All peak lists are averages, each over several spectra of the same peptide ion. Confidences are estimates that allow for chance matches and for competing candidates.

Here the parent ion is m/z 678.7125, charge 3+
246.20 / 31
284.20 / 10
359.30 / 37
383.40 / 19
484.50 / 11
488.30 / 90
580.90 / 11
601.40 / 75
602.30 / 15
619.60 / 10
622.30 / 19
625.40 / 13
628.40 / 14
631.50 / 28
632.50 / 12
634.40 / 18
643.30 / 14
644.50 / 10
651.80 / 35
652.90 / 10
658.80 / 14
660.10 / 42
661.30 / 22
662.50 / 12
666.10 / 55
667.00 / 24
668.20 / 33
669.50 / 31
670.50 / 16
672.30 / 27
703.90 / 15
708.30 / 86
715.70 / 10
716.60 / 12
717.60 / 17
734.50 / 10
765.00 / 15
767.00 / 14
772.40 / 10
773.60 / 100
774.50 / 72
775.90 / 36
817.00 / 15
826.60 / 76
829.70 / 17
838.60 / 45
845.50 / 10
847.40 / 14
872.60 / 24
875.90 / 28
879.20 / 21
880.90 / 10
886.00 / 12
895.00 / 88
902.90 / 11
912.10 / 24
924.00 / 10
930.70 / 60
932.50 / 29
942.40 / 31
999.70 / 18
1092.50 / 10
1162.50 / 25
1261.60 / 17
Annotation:
246.20  y2
284.20  b3
359.30  y3
383.40  b4
484.50  b5
488.30  y4
601.40  y5
602.30  y5 isotope
628.40  b7
631.50  b14 2+
660.10  y13 2+
672.30  y6
703.90  y14 2+
717.60  b16 2+
765.00  b17-H2O 2+
772.40  b9
773.60  y7
775.90  y16 2+
826.60  y17 2+
829.70  b18-H2O 2+ or b10
838.60  b18 2+
872.60  y8
875.90  y18 2+
886.00  b19-H2O 2+
895.00  b19 2+
930.70  b20 2+
932.50  y19 2+
942.40  b11
999.70  b12
1092.50  y10
1162.50  b13
1261.60  b14
Top candidate: VALVTGSSGGIGYVTALELAR - 99%
Mods: none
Molecular formula: C90H152N24O29
Calculated mass: 2033.1157 Da
Share of listed intensity explained: 61%
Backbone bonds with an ion: 17 of 20
Protein: Uncharacterized oxidoreductase C736.13 (SPCC736.13, O74959)
Location: 44-64
Order taken from the database: V1-A2, G6-S7, G10-I11

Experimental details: The specimen is from Schizosaccharomyces pombe. The technique used to fragment the peptides was CID. MS2 resolution: low (0.5 m/z tolerance).